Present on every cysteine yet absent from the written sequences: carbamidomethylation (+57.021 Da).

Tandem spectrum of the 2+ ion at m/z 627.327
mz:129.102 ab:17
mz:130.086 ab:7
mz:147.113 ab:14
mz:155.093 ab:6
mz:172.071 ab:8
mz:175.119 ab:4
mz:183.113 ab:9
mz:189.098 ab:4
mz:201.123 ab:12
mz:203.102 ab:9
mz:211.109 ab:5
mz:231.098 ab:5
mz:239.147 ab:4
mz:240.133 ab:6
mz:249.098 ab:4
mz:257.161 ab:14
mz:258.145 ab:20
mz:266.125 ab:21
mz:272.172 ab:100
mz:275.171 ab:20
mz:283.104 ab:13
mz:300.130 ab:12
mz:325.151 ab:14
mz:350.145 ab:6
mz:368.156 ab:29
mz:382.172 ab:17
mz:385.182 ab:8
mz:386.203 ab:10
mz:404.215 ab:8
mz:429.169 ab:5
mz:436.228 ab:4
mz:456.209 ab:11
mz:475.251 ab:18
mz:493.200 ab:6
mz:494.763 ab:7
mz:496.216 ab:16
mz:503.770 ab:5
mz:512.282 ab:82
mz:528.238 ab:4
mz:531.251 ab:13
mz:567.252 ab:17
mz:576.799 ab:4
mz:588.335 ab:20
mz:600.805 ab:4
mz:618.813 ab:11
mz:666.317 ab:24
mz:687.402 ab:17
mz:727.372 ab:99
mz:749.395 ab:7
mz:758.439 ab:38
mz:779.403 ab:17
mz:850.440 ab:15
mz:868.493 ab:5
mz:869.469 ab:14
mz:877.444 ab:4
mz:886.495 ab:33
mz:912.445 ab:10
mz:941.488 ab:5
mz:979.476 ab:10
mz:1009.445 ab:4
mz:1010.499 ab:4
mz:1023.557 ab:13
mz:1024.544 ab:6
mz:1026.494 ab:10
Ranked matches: {"TEHQAVLAEQK": 0.99}
Elemental formula: C53H88N16O19
Matched intensity: 57%
Precursor neutral mass: 1252.639 Da
Matched peaks: 512.282 -> y9++ | 758.439 -> y7 | 886.495 -> y8 | 368.156 -> b3 | 666.317 -> b6 | 266.125 -> internal HQ | 275.171 -> y2 | 258.145 -> y2-NH3 | 588.335 -> y5 | 475.251 -> y4 | 567.252 -> b5 | 687.402 -> y6 | 129.102 -> y1-H2O | 779.403 -> b7 | 496.216 -> b4 | 850.440 -> b8 | 257.161 -> y2-H2O | 869.469 -> y8-NH3 | 147.113 -> y1 | 325.151 -> b6-NH3++ | 1023.557 -> y9 | 618.813 -> precursor-NH3++ | 979.476 -> b9 | 386.203 -> y3-H2O | 203.102 -> a2 | 404.215 -> y3 | 130.086 -> y1-NH3 | 350.145 -> b3-H2O | 503.770 -> y9-NH3++ | 868.493 -> y8-H2O | 231.098 -> b2 | 576.799 -> y10++ | 436.228 -> internal HQAV

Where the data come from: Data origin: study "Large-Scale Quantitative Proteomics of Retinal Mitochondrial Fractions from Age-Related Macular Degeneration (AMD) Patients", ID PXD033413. Organism(s): Homo sapiens. Protease for the digest: trypsin. The mass spectrometer used for acquisition was Orbitrap Fusion Lumos.